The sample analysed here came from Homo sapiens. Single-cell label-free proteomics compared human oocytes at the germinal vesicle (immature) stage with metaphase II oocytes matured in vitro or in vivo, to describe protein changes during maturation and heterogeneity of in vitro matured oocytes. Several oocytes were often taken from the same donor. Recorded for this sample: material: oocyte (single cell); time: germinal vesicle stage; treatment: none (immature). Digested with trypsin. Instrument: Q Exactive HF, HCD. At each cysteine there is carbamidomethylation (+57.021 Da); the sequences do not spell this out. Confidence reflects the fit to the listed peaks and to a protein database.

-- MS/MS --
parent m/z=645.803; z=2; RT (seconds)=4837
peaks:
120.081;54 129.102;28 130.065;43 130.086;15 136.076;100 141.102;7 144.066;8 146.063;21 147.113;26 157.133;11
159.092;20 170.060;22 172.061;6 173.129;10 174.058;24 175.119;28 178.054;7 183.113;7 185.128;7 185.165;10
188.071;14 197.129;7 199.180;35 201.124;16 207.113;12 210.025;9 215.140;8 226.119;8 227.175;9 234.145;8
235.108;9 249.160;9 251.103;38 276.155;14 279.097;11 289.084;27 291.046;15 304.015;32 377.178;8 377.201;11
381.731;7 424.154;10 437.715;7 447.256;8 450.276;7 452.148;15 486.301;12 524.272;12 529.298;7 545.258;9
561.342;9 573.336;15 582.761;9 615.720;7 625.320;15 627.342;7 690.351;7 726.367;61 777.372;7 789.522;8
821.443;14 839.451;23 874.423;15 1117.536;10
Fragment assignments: 147.113: y1 +K, 276.155: y2 +E, 377.201: y3 +T, 524.272: y4 +F, 625.320: y5 +T, 726.367: y6 +T, 839.451: y7 +L, 1117.536: y9 +DY, 174.058: b1 +(+42.01)-M, 289.084: b2 +D, 452.148: b3 +Y, 129.102: y1-H2O, 130.086: y1-NH3, 821.443: y7-H2O, 146.063: a1, 424.154: a3, 197.129: internal LT-H2O, 215.140: internal LT, 251.103: internal DY-CO, 279.097: internal DY, 120.081: imm. F, 136.076: imm. Y
Putative peptide: (+42.01)-MDYLTTFTEK [almost certain]
Modifications: acetylation on the N-terminus
Calculated monoisotopic mass: 1289.5850 Da
Matched intensity: 52%
From protein: Isoform 2 of Oxidation resistance protein 1 (OXR1, Q8N573-2)
Stretches of unproven order: none